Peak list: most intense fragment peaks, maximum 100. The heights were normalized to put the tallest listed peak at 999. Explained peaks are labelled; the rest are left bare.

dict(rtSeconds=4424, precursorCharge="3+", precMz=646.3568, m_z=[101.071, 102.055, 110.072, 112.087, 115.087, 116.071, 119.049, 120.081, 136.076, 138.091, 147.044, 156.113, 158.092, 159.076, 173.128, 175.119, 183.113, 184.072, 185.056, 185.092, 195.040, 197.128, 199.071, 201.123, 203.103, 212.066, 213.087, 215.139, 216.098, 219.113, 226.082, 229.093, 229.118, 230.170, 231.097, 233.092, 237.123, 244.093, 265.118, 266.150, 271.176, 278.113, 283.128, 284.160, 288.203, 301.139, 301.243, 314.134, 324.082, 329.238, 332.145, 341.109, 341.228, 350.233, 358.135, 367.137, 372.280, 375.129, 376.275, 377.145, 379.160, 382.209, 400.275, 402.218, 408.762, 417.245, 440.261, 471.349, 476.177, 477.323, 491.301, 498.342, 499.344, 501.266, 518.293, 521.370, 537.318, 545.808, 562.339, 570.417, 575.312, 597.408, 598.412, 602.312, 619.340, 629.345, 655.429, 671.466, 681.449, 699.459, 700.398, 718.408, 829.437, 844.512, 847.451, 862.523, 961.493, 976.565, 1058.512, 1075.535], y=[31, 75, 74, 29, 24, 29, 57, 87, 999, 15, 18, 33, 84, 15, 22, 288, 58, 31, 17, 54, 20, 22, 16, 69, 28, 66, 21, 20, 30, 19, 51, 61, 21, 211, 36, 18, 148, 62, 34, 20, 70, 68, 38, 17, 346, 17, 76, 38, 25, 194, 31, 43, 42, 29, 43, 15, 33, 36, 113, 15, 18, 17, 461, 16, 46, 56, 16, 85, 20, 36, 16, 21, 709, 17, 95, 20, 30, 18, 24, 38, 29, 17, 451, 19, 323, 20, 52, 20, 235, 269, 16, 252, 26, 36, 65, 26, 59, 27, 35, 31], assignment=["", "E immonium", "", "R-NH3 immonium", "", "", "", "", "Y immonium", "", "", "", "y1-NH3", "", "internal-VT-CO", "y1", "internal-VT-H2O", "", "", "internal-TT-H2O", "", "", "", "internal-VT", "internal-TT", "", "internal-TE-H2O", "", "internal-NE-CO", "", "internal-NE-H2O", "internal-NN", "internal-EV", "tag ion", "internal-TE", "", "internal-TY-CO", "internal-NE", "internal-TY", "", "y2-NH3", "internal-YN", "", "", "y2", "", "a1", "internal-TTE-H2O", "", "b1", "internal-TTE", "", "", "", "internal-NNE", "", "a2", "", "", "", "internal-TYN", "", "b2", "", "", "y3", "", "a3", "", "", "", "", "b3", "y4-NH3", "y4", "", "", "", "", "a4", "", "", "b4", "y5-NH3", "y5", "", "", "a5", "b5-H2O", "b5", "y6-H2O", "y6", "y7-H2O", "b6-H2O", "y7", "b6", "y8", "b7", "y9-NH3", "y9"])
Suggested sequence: [TMT6plex]-VAVVTYNNEVTTEIR
Confidence: secure, 99%
Close rivals: none
Calculated monoisotopic mass: 1936.0468 Da
Mass error: +0.9 ppm
Share of listed intensity explained: 82%
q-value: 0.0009
Protein: Collagen alpha-3(VI) chain (COL6A3, P12111)
Protein positions: 2445-2459
Organism: Homo sapiens
Neutral mass: 1936.049 Da

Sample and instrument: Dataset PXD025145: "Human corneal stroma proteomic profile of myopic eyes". Derived from Homo sapiens. Recorded for this sample: run type: fraction series; material: corneal stroma tissue (surgical lenticule); clinical group: myopia; tmt channels: low myopia (3 pools) and high myopia (3 pools); fraction: fraction 5. The proteins had been digested by trypsin. Instrument: Q Exactive (fragmentation by HCD).